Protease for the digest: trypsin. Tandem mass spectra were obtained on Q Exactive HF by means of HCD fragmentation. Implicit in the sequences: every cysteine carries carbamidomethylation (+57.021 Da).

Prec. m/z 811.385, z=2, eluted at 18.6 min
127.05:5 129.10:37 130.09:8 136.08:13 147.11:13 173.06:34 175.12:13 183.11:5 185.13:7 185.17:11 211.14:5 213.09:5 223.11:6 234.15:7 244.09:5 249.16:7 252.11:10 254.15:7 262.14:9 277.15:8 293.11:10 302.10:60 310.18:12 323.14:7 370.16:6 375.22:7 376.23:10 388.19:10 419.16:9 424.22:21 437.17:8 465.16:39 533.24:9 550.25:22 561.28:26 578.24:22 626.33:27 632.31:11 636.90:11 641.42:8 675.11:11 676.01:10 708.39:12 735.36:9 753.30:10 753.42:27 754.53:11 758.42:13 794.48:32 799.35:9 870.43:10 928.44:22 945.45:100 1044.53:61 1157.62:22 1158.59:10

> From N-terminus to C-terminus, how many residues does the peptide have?
Length: 14 residues.

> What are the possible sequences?
GDEYIVGQQAHNYK
P(correct): 99%

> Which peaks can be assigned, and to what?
{"y8": 945.45, "y9": 1044.53, "b3": 302.10, "b4": 465.16, "y1-H2O": 129.10, "b2": 173.06, "y4": 561.28, "y10": 1157.62, "a5": 550.25, "y8-NH3": 928.44, "b5": 578.24, "y3": 424.22, "immonium Y": 136.08, "y1": 147.11, "y2": 310.18, "y5": 632.31, "internal HN": 252.11, "internal EY": 293.11, "internal YIV": 376.23, "y1-NH3": 130.09, "internal YI": 277.15, "internal AHN": 323.14, "internal YI-CO": 249.16}

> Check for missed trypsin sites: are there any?
The peptide contains none.